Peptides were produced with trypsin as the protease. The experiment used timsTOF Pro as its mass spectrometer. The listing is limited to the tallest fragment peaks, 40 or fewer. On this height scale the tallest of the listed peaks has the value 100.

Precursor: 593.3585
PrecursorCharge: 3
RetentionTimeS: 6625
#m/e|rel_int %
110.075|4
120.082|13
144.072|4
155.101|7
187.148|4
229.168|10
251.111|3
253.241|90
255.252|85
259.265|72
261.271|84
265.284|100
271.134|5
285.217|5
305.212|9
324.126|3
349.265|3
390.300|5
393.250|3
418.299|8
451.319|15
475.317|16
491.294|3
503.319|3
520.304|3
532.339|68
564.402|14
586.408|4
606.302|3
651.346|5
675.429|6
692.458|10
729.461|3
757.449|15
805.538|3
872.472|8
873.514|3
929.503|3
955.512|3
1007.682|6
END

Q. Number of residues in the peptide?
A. The peptide has 11 residues.

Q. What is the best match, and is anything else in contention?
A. {"[+304.2071]-LGGPQDTLQLK[+304.2071]": 0.99}

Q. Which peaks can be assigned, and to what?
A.
305.212 intact tag
390.300 a(1)
418.299 b(1)
451.319 y(1)
475.317 b(2)
532.339 b(3)
564.402 y(2)
675.429 y(3)-NH3
692.458 y(3)
757.449 b(5)
805.538 y(4)
872.472 b(6)
955.512 b(7)-H2O